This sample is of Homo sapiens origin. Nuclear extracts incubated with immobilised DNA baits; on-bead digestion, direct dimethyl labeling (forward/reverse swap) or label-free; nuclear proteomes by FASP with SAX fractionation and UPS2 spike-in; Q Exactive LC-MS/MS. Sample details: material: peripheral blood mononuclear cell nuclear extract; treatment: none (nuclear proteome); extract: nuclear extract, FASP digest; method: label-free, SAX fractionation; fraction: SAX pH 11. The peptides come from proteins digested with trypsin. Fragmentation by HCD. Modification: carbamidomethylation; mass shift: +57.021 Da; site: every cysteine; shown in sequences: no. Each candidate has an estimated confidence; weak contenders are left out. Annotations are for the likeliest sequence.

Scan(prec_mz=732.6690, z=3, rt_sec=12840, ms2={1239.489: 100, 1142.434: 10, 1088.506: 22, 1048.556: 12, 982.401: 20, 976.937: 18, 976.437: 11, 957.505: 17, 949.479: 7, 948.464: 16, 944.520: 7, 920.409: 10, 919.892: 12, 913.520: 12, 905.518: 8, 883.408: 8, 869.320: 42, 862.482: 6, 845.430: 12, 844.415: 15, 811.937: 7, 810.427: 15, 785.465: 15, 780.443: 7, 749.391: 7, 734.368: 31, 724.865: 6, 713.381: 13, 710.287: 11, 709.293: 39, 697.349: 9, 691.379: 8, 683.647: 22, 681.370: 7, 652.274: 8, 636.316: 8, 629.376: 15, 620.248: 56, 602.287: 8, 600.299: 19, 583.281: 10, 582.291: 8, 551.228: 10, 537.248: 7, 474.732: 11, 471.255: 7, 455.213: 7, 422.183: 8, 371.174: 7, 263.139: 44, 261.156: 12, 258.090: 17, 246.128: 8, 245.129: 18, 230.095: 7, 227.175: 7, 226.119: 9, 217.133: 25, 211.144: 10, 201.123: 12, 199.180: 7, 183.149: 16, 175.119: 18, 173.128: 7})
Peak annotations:
mz,ion
175.119,y1 +R
422.183,y3 +SC
551.228,y4 +E
652.274,y5 +T
709.293,y6 +G
869.320,y7 +C
982.401,y8 +L
1142.434,y9 +C
1239.489,y10 +P
620.248,y10^2
919.892,y15^2
976.437,y16^2 +L
683.647,y17^3 +P
245.129,b2 +FP
602.287,b5 +LED
844.415,b7 +NK
957.505,b8 +I
217.133,a2
183.149,internal PL-CO
211.144,internal PL
230.095,internal PC-CO
258.090,internal PC
371.174,internal IPC
455.213,internal PLED
471.255,internal DNKI
697.349,internal PLEDNK
976.937,y16^2 13C
Proposed peptides:
* FPLEDNKIPCLCGTESCR - 0.99
PTMs: only the fixed ones
Monoisotopic mass: 2194.9809 Da
Precursor mass error: +1.9 ppm
Matched intensity: 56%
Bonds covered: 14 of 17
Protein: Histone-lysine N-methyltransferase SETD1A (SETD1A, O15047)
Species: Homo sapiens
Observed mass: 2194.985 Da
Order not fixed by the main ion series: E4-D5, N6-K7, S16-C17